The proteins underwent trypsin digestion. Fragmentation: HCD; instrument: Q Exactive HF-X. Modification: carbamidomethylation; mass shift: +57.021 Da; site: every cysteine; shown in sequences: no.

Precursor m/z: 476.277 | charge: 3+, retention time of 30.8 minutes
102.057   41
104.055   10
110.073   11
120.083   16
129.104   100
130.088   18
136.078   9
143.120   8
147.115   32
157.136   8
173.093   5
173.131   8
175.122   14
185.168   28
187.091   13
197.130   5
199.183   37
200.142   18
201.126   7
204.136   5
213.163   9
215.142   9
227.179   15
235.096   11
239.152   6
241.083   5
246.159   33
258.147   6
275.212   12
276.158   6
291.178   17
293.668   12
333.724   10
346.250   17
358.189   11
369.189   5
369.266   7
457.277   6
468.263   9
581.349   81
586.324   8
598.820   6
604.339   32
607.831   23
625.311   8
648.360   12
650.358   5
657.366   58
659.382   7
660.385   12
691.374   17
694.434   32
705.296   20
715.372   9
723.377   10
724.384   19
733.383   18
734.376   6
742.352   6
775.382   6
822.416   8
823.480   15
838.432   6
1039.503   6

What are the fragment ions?
ion	m/z
immonium E	102.057
y1-H2O	129.104
y1-NH3	130.088
y1	147.115
a2	185.168
int. AK	200.142
b2	213.163
y2	275.212
b5++	291.178
y5-H2O++	293.668
y3	346.250
y6-H2O++	358.189
b3	369.266
int. VRPD	468.263
b5	581.349
y5-H2O	586.324
y10-H2O++	598.820
y5	604.339
y10++	607.831
y11-H2O++	648.360
y11++	657.366
b6	694.434
y6-H2O	715.372
y6	733.383
b7	823.480

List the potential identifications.
#1 IVRPDIEEEAKK (high)

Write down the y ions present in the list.
y1, y2, y3, y5, y6, y10 and y11.